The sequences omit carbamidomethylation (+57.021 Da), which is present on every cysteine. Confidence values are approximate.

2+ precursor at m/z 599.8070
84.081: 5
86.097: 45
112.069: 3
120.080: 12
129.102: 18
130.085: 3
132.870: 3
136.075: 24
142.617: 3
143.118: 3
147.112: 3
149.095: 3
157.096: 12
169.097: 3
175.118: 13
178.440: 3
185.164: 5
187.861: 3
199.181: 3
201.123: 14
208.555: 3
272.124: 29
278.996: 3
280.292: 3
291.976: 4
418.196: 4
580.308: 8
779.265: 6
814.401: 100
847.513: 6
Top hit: GVDIPALDQDR
Posterior probability: 0.90
Could also be: none
Theoretical neutral mass: 1197.5990 Da
Share of listed intensity explained: 63%
Residues the ladder does not order: G1-V2, P5-D10
Peak labels:
y_1 175.12
y_7 814.40
b_2 157.10
b_3 272.12
a_2 129.10
internal PA 169.10
Imm-L/I 86.10

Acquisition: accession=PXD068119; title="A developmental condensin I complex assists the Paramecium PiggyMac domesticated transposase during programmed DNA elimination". Sample origin: Paramecium tetraurelia. Digestion of the proteins employed trypsin. MS instrument: timsTOF Pro 2.